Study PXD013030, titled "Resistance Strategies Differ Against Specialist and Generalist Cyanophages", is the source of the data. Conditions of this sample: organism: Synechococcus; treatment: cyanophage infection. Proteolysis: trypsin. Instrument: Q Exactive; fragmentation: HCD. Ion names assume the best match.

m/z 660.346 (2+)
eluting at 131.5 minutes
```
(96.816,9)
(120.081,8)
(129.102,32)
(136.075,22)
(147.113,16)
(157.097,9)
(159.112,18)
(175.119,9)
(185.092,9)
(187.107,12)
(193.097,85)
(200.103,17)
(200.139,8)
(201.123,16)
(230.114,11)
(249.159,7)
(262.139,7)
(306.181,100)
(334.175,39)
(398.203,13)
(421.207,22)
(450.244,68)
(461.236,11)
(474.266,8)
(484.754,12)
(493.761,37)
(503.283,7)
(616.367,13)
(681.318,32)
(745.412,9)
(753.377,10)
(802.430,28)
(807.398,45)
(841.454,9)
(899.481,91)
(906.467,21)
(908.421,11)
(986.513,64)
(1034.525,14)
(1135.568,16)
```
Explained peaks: y(1)-H2O = 129.102, Y immonium = 136.075, y(1) = 147.113, internal SP-CO = 157.097, internal SP = 185.092, a(1) = 193.097, internal LS = 201.123, a(2) = 306.181, b(2) = 334.175, b(3) = 421.207, y(8)²⁺ = 450.244, y(9)-H2O²⁺ = 484.754, y(9)²⁺ = 493.761, y(4) = 503.283, y(5) = 616.367, y(6) = 745.412, y(7) = 802.430, y(8) = 899.481, y(9) = 986.513
Best match: [Carbamidomethyl]-YLSPGELDQIK
Probability correct: 60%
Neutral mass: 1318.677 Da